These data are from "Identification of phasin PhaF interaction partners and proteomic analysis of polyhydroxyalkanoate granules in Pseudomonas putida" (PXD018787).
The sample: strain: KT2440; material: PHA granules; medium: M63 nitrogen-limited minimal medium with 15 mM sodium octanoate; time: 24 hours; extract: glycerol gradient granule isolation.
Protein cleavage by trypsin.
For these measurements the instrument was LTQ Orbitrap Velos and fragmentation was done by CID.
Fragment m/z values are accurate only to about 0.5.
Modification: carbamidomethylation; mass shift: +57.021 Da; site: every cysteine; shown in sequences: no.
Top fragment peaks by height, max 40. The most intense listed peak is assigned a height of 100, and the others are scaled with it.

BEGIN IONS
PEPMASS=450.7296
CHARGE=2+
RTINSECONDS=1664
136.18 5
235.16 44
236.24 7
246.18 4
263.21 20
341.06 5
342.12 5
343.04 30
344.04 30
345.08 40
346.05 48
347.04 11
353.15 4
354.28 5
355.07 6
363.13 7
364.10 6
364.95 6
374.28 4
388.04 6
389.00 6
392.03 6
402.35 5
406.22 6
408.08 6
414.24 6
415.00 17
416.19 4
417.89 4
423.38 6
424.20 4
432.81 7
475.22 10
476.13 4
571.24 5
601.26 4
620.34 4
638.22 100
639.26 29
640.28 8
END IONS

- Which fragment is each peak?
  m/z 235.16: a2
m/z 246.18: y2
m/z 263.21: b2
m/z 374.28: y3
m/z 408.08: b3-H2O
m/z 475.22: y4
m/z 476.13: y4 13C
m/z 620.34: y5-H2O
m/z 638.22: y5
m/z 639.26: y5 13C

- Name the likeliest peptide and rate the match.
  YVYTQAR
Conf.: 95%

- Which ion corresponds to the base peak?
  The ion y5 accounts for m/z 638.22: the last 5 residues (YTQAR), charge 1+.